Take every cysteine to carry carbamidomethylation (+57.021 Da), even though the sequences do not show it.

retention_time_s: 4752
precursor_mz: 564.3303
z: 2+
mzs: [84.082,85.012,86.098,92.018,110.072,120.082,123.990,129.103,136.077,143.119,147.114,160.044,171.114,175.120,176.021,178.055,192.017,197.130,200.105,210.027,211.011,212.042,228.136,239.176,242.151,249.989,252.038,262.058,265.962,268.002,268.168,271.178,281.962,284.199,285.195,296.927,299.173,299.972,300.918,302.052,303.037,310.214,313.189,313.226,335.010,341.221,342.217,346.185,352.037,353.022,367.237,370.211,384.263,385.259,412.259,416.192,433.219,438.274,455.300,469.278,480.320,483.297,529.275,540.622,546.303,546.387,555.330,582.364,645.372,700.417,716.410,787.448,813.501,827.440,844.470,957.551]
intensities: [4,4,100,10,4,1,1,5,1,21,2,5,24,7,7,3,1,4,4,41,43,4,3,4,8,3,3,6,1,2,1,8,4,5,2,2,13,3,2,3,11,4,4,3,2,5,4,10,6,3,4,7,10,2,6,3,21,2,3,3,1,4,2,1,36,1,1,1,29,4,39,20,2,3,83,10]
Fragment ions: imm L/I = 86.098 | a_2 = 143.119 | b_2 = 171.114 | y_1 = 175.120 | internal GAA = 200.105 | internal IGA = 242.151 | b_3 = 284.199 | internal GAAV = 299.173 | internal IGAA = 313.189 | a_4 = 313.226 | b_4 = 341.221 | y_3 = 346.185 | a_5 = 384.263 | b_5 = 412.259 | y_4-NH3 = 416.192 | y_4 = 433.219 | a_6 = 455.300 | b_6 = 483.297 | y_5-NH3 = 529.275 | y_5 = 546.303 | parent-H2O^2 = 555.330 | b_7 = 582.364 | y_6 = 645.372 | y_7 = 716.410 | y_8 = 787.448 | y_9-NH3 = 827.440 | y_9 = 844.470 | y_10 = 957.551
Best candidate: GLIGAAVLSGNR (0.99)
Mods: none
Theoretical neutral mass: 1126.6459 Da
Error: +0.2 ppm
Explained intensity: 66%
Cleavages seen: 9 of 11
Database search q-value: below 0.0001
Precursor neutral mass: 1126.646 Da
Residues the ladder does not order: G1-L2, G10-N11

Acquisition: Protease for the digest: trypsin. Recorded on Q Exactive.